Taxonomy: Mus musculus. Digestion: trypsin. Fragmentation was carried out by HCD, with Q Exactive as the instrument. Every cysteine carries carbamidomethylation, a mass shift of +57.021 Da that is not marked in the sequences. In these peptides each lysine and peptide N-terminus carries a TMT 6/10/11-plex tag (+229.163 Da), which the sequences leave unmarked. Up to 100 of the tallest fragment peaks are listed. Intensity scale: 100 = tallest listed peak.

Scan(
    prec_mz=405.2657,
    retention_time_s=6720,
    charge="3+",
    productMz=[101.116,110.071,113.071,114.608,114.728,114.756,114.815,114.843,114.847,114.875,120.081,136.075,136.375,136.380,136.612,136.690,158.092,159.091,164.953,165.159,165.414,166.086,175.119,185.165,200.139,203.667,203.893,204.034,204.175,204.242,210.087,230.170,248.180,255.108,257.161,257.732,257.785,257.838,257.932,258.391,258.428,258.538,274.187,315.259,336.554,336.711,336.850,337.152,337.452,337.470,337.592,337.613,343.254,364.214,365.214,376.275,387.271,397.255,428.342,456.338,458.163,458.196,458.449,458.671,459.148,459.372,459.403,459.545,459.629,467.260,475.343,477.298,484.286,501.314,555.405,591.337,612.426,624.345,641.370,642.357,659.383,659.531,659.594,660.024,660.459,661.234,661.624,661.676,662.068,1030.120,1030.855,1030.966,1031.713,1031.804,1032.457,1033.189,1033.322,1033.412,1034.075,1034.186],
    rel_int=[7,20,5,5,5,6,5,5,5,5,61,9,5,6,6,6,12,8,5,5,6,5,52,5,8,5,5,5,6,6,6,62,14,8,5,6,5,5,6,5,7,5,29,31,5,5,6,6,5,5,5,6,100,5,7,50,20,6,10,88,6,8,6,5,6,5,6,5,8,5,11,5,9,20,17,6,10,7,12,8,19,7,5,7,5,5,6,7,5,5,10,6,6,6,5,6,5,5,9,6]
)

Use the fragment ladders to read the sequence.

Converting the precursor at m/z 405.2657 (3+) to neutral mass gives 1212.775 Da.

y series, read from the C-terminus, starting from water plus a proton (19.018):
y1 175.119: +156.101 = R
y2 274.187: +99.068 = V
y3 387.271: +113.084 = L/I
y4 501.314: +114.043 = N
y6 659.383: +158.069 = a gap that may be A + S, or G + T (this step gives no order)
End of the y ladder to MH+: 554.40 = a gap, not read here

b series, N-terminal end first, starting from the mass of a proton (1.007):
b1 343.254: +342.247 = L/I with the terminal +229.16
b2 456.338: +113.084 = L/I
b3 555.405: +99.067 = V
b4 612.426: +57.021 = G

From b 612.426, y 501.314 and the neutral mass: 101.05 = T

We match the spectrum to ILVGTNLVR, calculated mass 1212.776 Da. The ladders do not distinguish L from I.

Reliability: 99%
Fragment annotation: 158.092 -> y1-NH3; 175.119 -> y1; 230.170 -> tag ion; 257.161 -> y2-NH3; 274.187 -> y2; 315.259 -> a1; 343.254 -> b1; 387.271 -> y3; 428.342 -> a2; 456.338 -> b2; 484.286 -> y4-NH3; 501.314 -> y4; 555.405 -> b3; 612.426 -> b4; 641.370 -> y6-H2O; 642.357 -> y6-NH3; 659.383 -> y6